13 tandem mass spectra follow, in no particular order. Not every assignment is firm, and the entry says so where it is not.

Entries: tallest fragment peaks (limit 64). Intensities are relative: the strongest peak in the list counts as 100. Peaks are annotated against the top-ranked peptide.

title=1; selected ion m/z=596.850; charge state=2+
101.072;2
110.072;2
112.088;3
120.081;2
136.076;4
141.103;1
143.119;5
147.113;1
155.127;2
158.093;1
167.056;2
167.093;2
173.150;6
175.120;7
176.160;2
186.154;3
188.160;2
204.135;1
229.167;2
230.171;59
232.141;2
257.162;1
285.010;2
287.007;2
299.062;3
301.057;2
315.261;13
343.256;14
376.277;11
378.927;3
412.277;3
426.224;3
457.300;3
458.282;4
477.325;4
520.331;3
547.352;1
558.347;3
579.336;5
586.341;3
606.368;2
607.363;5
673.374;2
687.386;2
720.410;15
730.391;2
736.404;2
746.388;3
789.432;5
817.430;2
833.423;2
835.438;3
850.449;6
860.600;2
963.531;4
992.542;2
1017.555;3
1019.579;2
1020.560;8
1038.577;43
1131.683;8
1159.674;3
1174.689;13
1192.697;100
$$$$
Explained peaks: 376.277: y1; 520.331: y3; 607.363: y4; 736.404: y5; 850.449: y6; 343.256: b1; 457.300: b2; 586.341: b3; 673.374: b4; 730.391: b5; 817.430: b6; 833.423: y6-NH3; 315.261: a1; 558.347: a3; 789.432: a6; 1192.697: precursor; 230.171: whole tag
Putative peptide: (tmt)-LNESGSK(tmt) 99%
Modifications: a TMT 6/10/11-plex tag on the N-terminus and a TMT 6/10/11-plex tag on K7
Formula: C45[13C]8H91N11[15N]2O17
Protein match: Electron transfer flavoprotein-ubiquinone oxidoreductase (fixC, Q0KC07)
Residues: 99-105
Precursor neutral mass: 1191.685 Da

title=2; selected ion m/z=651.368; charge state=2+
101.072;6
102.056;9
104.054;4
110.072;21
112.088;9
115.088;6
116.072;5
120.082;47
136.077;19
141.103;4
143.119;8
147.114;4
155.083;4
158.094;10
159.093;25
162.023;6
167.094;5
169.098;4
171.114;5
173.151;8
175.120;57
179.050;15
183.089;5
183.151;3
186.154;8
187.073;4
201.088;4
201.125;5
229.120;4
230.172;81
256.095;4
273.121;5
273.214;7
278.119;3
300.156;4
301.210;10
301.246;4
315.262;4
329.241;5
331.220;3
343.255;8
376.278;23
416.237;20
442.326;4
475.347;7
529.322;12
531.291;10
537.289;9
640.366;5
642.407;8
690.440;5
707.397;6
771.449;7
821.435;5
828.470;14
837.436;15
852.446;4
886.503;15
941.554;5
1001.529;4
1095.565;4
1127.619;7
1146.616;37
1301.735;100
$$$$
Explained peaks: 175.120: y1; 531.291: y5; 886.503: y8; 1001.529: y9; 301.210: b1; 416.237: b2; 529.322: b3; 642.407: b4; 771.449: b5; 828.470: b6; 941.554: b7; 1127.619: b9; 158.094: y1-NH3; 273.121: y2-NH3; 273.214: a1; 1301.735: precursor; 300.156: internal-LEG; 102.056: imm(E); 112.088: imm(R-NH3); 230.172: whole tag
Putative peptide: (tmt)-ADLLEGLADR 99%
Modifications: a TMT 6/10/11-plex tag on the N-terminus
Formula: C53[13C]4H97N14[15N]O19
Protein match: Dyp-type peroxidase (H16_B0946, Q0K2N7)
Residues: 304-313
Precursor neutral mass: 1300.721 Da

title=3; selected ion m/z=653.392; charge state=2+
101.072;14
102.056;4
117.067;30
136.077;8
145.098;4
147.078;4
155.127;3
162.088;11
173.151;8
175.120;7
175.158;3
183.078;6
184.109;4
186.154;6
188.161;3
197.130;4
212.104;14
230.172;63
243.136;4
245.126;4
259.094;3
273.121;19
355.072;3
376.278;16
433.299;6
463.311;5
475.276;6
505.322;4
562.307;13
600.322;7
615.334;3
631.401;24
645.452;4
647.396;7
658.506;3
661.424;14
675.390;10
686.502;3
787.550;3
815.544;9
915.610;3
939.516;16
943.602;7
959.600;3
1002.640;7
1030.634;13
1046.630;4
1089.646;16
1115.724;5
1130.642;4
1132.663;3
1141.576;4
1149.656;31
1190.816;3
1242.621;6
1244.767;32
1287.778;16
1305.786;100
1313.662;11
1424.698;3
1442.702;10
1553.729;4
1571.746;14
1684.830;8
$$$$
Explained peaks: 376.278: y1; 463.311: y2; 631.401: y4; 475.276: b3; 562.307: b4; 675.390: b5; 647.396: a5; 1305.786: precursor; 230.172: whole tag
Putative peptide: (tmt)-SGTSIPASK(tmt) 75%
Precursor neutral mass: 1304.769 Da

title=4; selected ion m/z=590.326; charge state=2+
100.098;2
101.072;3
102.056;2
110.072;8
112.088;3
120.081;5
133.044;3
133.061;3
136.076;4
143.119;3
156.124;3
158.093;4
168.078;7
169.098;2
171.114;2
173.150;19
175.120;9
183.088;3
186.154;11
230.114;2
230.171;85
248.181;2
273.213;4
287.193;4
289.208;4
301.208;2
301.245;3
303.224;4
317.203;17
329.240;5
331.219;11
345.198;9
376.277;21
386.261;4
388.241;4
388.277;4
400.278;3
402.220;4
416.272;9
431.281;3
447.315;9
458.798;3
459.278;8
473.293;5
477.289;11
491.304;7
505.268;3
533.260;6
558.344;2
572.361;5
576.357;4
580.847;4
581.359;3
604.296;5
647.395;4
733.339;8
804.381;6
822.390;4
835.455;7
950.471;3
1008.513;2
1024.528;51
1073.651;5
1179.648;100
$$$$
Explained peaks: 376.277: y1; 447.315: y2; 576.357: y3; 647.395: y4; 835.455: y6; 345.198: b1; 402.220: b2; 533.260: b3; 604.296: b4; 733.339: b5; 804.381: b6; 558.344: y3-H2O; 317.203: a1; 505.268: a3; 1179.648: precursor; 102.056: imm(E); 230.171: whole tag
Putative peptide: (tmt)-DGMAEAK(tmt) 99%
Modifications: a TMT 6/10/11-plex tag on the N-terminus and a TMT 6/10/11-plex tag on K7
Formula: C44[13C]8H88N10[15N]2O16S
Protein match: Polyribonucleotide nucleotidyltransferase (pnp, Q0KCT4)
Residues: 605-611
Precursor neutral mass: 1178.637 Da

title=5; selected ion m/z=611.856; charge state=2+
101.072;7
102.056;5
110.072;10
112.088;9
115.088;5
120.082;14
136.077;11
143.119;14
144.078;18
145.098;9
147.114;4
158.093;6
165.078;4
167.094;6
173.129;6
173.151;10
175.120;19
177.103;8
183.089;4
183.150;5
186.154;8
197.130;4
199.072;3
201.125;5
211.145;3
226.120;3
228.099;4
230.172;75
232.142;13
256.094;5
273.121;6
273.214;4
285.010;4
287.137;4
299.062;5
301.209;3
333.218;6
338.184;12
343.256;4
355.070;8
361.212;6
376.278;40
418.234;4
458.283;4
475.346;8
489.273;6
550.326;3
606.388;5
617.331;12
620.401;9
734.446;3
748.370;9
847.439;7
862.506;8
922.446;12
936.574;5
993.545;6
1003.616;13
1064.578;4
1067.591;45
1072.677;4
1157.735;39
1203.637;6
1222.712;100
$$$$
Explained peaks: 376.278: y1; 475.346: y2; 606.388: y3; 734.446: y4; 862.506: y6; 361.212: b1; 418.234: b2; 489.273: b3; 617.331: b4; 748.370: b5; 847.439: b6; 333.218: a1; 1222.712: precursor; 101.072: imm(Q); 230.172: whole tag
Putative peptide: (tmt)-MGAQMVK(tmt) 99%
Modifications: a TMT 6/10/11-plex tag on the N-terminus and a TMT 6/10/11-plex tag on K7
Formula: C47[13C]8H97N11[15N]2O13S2
Protein match: Chaperonin GroEL (groEL, Q0KDR7)
Residues: 69-75
Precursor neutral mass: 1221.697 Da

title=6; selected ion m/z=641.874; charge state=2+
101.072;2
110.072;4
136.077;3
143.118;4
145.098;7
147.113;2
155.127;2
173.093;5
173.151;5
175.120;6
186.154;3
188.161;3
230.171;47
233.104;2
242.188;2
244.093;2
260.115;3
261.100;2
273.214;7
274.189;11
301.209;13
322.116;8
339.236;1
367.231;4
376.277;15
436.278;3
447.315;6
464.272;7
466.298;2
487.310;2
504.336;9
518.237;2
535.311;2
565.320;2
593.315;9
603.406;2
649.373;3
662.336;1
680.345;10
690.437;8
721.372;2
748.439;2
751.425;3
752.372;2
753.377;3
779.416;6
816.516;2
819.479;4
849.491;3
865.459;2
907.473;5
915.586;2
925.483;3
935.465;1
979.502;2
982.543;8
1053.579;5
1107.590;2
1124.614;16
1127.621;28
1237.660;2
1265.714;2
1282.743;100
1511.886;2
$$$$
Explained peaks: 376.277: y1; 504.336: y2; 603.406: y3; 690.437: y4; 819.479: y5; 982.543: y6; 301.209: b1; 464.272: b2; 593.315: b3; 680.345: b4; 779.416: b5; 907.473: b6; 487.310: y2-NH3; 662.336: b4-H2O; 273.214: a1; 436.278: a2; 565.320: a3; 751.425: a5; 1282.743: precursor; 101.072: imm(Q); 136.077: imm(Y); 230.171: whole tag
Putative peptide: (tmt)-AYESVQK(tmt) 99%
Modifications: a TMT 6/10/11-plex tag on the N-terminus and a TMT 6/10/11-plex tag on K7
Formula: C52[13C]8H97N11[15N]2O17
Protein match: Phasin (phaP1, Q0KBV4)
Residues: 144-150
Precursor neutral mass: 1281.733 Da

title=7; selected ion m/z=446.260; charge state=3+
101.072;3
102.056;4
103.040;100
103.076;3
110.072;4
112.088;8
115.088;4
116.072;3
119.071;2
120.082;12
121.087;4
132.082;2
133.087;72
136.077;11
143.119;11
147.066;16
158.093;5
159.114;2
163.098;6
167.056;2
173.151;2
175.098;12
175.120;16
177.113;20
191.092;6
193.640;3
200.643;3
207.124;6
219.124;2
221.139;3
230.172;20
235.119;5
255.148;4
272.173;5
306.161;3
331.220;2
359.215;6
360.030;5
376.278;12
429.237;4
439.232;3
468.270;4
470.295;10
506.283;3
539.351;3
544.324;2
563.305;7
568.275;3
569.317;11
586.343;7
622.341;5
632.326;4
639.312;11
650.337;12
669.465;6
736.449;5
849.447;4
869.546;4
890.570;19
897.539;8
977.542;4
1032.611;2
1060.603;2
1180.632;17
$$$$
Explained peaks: 175.120: y1; 439.232: y3; 568.275: y4; 639.312: y5; 849.447: y7; 193.640: b1^2; 897.539: b6; 1060.603: b7; 158.093: y1-NH3; 470.295: b2-NH3; 869.546: a6; 1032.611: a7; 102.056: imm(E); 112.088: imm(R-NH3); 136.077: imm(Y); 230.172: whole tag
Putative peptide: (tmt)-RTPIAEYTR picked at isotope +1 90%
Modifications: a TMT 6/10/11-plex tag on the N-terminus
Formula: C56[13C]4H99N16[15N]O17
Protein match: DNA gyrase subunit A (gyrA, Q0KDI5)
Residues: 772-780
Precursor neutral mass: 1335.758 Da (M+1 peak)

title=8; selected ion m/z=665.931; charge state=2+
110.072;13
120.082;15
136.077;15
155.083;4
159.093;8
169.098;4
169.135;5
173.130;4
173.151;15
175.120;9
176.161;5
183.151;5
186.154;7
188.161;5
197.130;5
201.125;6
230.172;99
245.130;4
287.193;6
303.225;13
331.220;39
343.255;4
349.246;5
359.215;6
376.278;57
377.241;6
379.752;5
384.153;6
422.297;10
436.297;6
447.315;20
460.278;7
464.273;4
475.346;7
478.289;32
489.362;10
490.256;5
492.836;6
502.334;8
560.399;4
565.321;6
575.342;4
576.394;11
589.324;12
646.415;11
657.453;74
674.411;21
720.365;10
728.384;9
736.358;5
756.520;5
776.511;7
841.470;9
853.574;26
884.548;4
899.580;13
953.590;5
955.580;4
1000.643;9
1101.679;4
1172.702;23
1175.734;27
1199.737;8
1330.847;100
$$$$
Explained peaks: 376.278: y1; 447.315: y2; 560.399: y3; 657.453: y4; 756.520: y5; 853.574: y6; 1000.643: y7; 331.220: b1; 478.289: b2; 575.342: b3; 674.411: b4; 884.548: b6; 955.580: b7; 460.278: b2-H2O; 303.225: a1; 646.415: a4; 1330.847: precursor; 120.082: imm(F); 230.172: whole tag
Putative peptide: (tmt)-TFPVPLAK(tmt) 99%
Modifications: a TMT 6/10/11-plex tag on the N-terminus and a TMT 6/10/11-plex tag on K8
Formula: C59[13C]8H109N11[15N]2O14
Protein match: DUF2950 domain-containing protein (H16_B2075, Q0JZG7)
Residues: 114-121
Precursor neutral mass: 1329.847 Da

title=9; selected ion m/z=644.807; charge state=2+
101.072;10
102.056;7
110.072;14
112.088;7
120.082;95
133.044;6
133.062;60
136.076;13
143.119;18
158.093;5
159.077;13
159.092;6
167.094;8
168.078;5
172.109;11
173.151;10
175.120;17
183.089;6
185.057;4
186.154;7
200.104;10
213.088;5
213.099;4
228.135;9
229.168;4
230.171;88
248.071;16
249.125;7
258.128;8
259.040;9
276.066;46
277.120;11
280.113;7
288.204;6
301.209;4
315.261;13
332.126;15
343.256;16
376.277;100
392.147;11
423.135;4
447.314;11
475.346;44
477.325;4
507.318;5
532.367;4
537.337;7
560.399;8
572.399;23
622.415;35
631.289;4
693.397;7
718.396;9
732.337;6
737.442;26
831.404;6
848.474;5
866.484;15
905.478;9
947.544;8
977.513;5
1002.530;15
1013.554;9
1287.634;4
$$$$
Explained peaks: 376.277: y1; 475.346: y2; 622.415: y3; 737.442: y4; 866.484: y5; 1013.554: y6; 276.066: b2; 423.135: b3; 848.474: y5-H2O; 248.071: a2; 392.147: internal-FED; 102.056: imm(E); 120.082: imm(F); 133.044: imm(C(cam)); 230.171: whole tag
Putative peptide: DC(cam)FEDFVK(tmt) 99%
Modifications: carbamidomethylation on C2 and a TMT 6/10/11-plex tag on K8
Formula: C55[13C]4H86N11[15N]O18S
Protein match: UDP-N-acetylmuramate--L-alanine ligase (murC, Q0K6M5)
Residues: 376-383
Precursor neutral mass: 1287.599 Da

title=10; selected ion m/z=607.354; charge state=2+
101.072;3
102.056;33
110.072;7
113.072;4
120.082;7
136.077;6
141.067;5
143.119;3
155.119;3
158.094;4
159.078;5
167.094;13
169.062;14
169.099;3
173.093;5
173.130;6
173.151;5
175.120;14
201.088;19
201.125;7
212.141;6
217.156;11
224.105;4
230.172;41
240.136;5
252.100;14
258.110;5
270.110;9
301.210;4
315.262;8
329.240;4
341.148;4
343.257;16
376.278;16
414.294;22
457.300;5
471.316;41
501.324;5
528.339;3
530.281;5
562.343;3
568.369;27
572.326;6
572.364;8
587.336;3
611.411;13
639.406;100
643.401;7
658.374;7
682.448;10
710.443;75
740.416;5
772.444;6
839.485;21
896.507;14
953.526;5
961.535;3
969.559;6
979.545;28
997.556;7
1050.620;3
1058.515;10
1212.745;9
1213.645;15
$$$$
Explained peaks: 217.156: y2; 343.257: b1; 414.294: b2; 471.316: b3; 568.369: b4; 639.406: b5; 710.443: b6; 839.485: b7; 896.507: b8; 997.556: b9; 979.545: b9-H2O; 315.262: a1; 611.411: a5; 682.448: a6; 969.559: a9; 141.067: internal-GT-H2O; 159.078: internal-GT; 169.099: internal-PA; 173.093: internal-AE-CO; 173.130: internal-TV-CO; 201.088: internal-AE; 201.125: internal-TV; 240.136: internal-PAA; 258.110: internal-AEG; 102.056: imm(E); 230.172: whole tag
Putative peptide: (tmt)-LAGPAAEGTVV 99%
Modifications: a TMT 6/10/11-plex tag on the N-terminus
Formula: C51[13C]4H93N12[15N]O17
Protein match: ABC-type transporter, periplasmic component: HAAT family (H16_A3630, Q0K5N4)
Residues: 267-277
Precursor neutral mass: 1212.693 Da

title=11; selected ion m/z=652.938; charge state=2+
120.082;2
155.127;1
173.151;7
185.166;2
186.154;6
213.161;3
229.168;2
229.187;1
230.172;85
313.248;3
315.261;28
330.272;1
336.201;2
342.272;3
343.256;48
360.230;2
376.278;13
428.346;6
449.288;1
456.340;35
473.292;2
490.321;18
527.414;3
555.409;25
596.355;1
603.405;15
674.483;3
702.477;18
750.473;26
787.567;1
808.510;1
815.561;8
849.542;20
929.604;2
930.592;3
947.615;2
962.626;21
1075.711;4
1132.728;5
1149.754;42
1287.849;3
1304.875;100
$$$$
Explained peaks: 376.278: y1; 490.321: y2; 603.405: y3; 750.473: y4; 849.542: y5; 962.626: y6; 343.256: b1; 456.340: b2; 555.409: b3; 702.477: b4; 815.561: b5; 929.604: b6; 473.292: y2-NH3; 315.261: a1; 428.346: a2; 527.414: a3; 674.483: a4; 787.567: a5; 1304.875: precursor; 185.166: internal-IV-CO; 213.161: internal-IV; 360.230: internal-IVF; 120.082: imm(F); 230.172: whole tag
Putative peptide: (tmt)-IIVFLNK(tmt) 98%
Modifications: a TMT 6/10/11-plex tag on the N-terminus and a TMT 6/10/11-plex tag on K7
Formula: C58[13C]8H111N11[15N]2O13
Precursor neutral mass: 1303.861 Da

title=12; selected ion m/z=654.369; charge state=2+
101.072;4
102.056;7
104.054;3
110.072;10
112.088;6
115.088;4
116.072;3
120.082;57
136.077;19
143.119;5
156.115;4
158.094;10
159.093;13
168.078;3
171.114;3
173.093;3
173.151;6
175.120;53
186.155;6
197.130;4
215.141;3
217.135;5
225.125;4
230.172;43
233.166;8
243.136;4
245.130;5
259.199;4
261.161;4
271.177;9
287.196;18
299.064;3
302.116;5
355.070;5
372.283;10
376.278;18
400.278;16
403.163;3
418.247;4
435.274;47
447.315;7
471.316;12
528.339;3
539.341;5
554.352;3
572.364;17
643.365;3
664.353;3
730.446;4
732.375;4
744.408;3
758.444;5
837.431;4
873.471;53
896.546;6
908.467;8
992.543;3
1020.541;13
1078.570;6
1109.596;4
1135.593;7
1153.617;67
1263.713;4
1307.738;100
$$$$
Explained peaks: 175.120: y1; 435.274: y3; 837.431: y6; 908.467: y7; 287.196: b1; 400.278: b2; 471.316: b3; 572.364: b4; 758.444: b5; 873.471: b6; 1020.541: b7; 158.094: y1-NH3; 271.177: y2-NH3; 418.247: y3-NH3; 554.352: b4-H2O; 259.199: a1; 372.283: a2; 730.446: a5; 992.543: a7; 1307.738: precursor; 173.093: internal-AT; 233.166: internal-FL-CO; 261.161: internal-FL; 302.116: internal-WD; 403.163: internal-TWD; 112.088: imm(R-NH3); 120.082: imm(F); 159.093: imm(W); 230.172: whole tag
Putative peptide: (tmt)-GIATWDFLR 99%
Modifications: a TMT 6/10/11-plex tag on the N-terminus
Formula: C59[13C]4H95N14[15N]O15
Protein match: ABC transporter substrate-binding protein (H16_A3003, Q0K7E2)
Residues: 247-255
Precursor neutral mass: 1306.723 Da

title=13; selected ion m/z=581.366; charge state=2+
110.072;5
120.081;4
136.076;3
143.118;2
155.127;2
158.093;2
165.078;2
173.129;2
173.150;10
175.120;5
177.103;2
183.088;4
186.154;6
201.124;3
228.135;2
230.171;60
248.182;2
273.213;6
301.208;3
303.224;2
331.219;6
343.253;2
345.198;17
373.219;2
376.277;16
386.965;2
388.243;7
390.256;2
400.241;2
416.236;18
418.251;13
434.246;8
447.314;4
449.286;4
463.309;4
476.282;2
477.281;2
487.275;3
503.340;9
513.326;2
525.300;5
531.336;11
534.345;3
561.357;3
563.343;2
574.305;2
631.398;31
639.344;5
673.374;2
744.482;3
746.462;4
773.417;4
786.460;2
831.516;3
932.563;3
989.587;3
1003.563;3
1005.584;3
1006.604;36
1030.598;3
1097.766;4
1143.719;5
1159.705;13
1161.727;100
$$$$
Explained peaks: 376.277: y1; 463.309: y2; 534.345: y3; 631.398: y4; 744.482: y5; 831.516: y6; 331.219: b1; 418.251: b2; 531.336: b3; 786.460: b6; 400.241: b2-H2O; 513.326: b3-H2O; 303.224: a1; 390.256: a2; 503.340: a3; 1161.727: precursor; 230.171: whole tag
Putative peptide: (tmt)-TSIPASK(tmt) 99%
Modifications: a TMT 6/10/11-plex tag on the N-terminus and a TMT 6/10/11-plex tag on K7
Formula: C46[13C]8H94N10[15N]2O15
Protein match: ABC-type transporter, periplasmic component: HAAT family (livK2, Q0K7B6)
Residues: 131-137
Precursor neutral mass: 1160.717 Da

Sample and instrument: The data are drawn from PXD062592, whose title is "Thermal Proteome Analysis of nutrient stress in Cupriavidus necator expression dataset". Organism of origin: Cupriavidus necator H16. The proteins were cleaved with trypsin. Data acquired on Q Exactive. Fragment m/z values are singly charged equivalents where a charge could be assigned, and as recorded otherwise.